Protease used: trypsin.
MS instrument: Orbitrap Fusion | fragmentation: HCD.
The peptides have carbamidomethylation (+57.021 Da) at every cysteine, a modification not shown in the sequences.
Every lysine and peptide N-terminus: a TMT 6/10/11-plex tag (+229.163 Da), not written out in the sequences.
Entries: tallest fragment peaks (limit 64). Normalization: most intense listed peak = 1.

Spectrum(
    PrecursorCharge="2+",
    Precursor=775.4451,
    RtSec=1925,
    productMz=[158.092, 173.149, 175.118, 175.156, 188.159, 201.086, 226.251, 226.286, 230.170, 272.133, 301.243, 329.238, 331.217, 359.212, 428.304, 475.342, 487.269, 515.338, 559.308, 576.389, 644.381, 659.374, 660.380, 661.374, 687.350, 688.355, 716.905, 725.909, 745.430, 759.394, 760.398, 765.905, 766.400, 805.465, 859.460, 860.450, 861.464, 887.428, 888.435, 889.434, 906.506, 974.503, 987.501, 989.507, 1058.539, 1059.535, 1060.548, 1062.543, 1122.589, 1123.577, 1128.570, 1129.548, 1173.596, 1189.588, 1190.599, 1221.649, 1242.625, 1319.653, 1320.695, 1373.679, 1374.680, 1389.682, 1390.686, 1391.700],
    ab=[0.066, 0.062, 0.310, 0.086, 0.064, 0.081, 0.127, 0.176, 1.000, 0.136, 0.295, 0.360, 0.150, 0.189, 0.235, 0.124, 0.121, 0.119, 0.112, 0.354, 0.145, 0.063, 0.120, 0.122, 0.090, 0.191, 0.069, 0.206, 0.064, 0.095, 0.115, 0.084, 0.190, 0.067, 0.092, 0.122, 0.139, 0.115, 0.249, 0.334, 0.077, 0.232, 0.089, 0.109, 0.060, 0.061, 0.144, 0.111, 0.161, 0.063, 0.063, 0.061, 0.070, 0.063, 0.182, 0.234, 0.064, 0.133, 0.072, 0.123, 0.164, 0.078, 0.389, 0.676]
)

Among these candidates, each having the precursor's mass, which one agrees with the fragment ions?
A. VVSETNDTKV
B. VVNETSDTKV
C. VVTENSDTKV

Choose A, VVSETNDTKV.

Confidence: 0.99
Explained peaks: whole tag = 230.170, a1+ = 301.243, b1+ = 329.238, b2+ = 428.304, y2+ = 475.342, b3+ = 515.338, y3+ = 576.389, b4+ = 644.381, b9++ = 716.905, b5+ = 745.430, y5+ = 805.465, b6+ = 859.460, y6+ = 906.506, b7+ = 974.503, y8+ = 1122.589, y9+ = 1221.649